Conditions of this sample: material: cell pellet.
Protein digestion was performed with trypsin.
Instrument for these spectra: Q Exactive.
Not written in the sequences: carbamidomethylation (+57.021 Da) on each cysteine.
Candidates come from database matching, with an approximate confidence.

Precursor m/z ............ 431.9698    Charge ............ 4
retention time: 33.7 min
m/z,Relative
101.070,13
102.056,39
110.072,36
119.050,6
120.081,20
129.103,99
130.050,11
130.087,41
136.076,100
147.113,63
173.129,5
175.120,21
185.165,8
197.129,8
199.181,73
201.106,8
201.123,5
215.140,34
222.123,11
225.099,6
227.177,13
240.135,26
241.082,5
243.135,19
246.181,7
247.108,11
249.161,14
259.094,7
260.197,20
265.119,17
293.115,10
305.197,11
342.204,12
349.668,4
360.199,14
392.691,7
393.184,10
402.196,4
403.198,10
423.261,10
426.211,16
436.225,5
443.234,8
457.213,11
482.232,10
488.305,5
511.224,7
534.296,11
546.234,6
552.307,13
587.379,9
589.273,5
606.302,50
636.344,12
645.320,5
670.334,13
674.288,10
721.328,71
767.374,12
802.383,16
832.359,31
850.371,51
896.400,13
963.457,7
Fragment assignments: y1 +K (147.113), y2 +I (260.197), y3 +Y (423.261), y4 +E (552.307), y1-H2O (129.103), y1-NH3 (130.087), y4-H2O (534.296), b2-H2O (240.135), b3-H2O (403.198), b6-H2O(2+) (349.668), b7-H2O(2+) (393.184), b8-H2O(2+) (457.213), a1 (102.056), imm. Q (101.070), imm. H (110.072), imm. Y (136.076)
Best hit: EKYASHSQLEEYIK [90%]
Modifications: none
Bonds covered: 4 of 13
Source protein: Transcription elongation factor GreA (greA, A0AA87NKW6)
Residues: 269-282
Precursor neutral mass: 1723.850 Da